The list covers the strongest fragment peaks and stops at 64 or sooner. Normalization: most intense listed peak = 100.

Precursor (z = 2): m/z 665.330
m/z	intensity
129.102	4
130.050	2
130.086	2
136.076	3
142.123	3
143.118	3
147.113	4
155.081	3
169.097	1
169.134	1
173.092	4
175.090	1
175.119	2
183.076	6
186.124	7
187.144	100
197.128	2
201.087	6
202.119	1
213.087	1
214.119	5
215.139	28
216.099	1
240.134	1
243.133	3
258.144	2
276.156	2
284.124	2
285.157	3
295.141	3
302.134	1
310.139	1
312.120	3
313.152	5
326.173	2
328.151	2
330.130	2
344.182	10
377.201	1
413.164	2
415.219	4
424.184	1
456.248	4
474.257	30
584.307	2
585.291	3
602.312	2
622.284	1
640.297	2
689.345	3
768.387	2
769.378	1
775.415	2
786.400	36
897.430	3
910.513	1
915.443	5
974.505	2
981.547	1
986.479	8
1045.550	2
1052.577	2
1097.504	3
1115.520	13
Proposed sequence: TIEAEPSQPTEK
Posterior probability: 0.99
Calculated monoisotopic mass: 1328.6460 Da; Measured neutral mass: 1328.645 Da
Peaks accounted for: 187.144 = a2; 786.400 = y7; 474.257 = y4; 215.139 = b2; 1115.520 = y10; 344.182 = b3; 986.479 = y9; 201.087 = int. EA; 183.076 = int. EA-H2O; 313.152 = int. PSQ; 915.443 = y8; 456.248 = y4-H2O; 173.092 = int. EA-CO; 129.102 = y1-H2O; 415.219 = b4; 147.113 = y1; 585.291 = y5-NH3; 295.141 = int. PSQ-H2O; 897.430 = y8-H2O; 689.345 = y6; 1097.504 = y10-H2O; 243.133 = int. IE; 312.120 = int. EAE-H2O; 640.297 = int. PSQPTE; 330.130 = int. EAE; 276.156 = y2; 130.086 = y1-NH3; 197.128 = b2-H2O; 258.144 = y2-H2O; 768.387 = y7-H2O; 328.151 = int. PTE; 326.173 = b3-H2O; 584.307 = y5-H2O; 602.312 = y5; 769.378 = y7-NH3; 216.099 = int. SQ; 310.139 = int. PTE-H2O; 377.201 = y3

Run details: For digestion, trypsin was used. Acquired on Q Exactive HF with HCD.